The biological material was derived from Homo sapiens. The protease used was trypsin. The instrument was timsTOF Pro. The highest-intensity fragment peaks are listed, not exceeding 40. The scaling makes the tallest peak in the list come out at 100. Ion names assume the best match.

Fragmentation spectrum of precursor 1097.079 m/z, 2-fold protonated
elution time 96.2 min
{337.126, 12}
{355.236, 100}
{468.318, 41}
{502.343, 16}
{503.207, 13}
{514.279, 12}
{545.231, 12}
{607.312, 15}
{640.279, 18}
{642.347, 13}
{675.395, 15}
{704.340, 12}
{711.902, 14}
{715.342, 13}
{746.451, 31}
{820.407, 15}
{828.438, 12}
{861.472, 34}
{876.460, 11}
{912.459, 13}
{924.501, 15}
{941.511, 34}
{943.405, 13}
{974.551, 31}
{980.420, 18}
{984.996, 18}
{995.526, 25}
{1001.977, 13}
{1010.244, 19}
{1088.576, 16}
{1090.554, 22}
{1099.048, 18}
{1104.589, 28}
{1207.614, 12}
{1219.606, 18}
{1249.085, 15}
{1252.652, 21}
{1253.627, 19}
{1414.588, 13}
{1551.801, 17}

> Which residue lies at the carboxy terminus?
Lysine, i.e. K.

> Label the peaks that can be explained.
ion	m/z
b3	355.236
b4	468.318
y6	675.395
y7	746.451
b7	828.438
y8	861.472
b8-NH3	924.501
b8	941.511
y9	974.551
precursor-NH3^2	1088.576
b9	1104.589
b10	1219.606
y11	1252.652
y14	1551.801

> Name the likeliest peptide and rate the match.
ILQLC[Propionamide]GELYDLDASSLQLK, 99%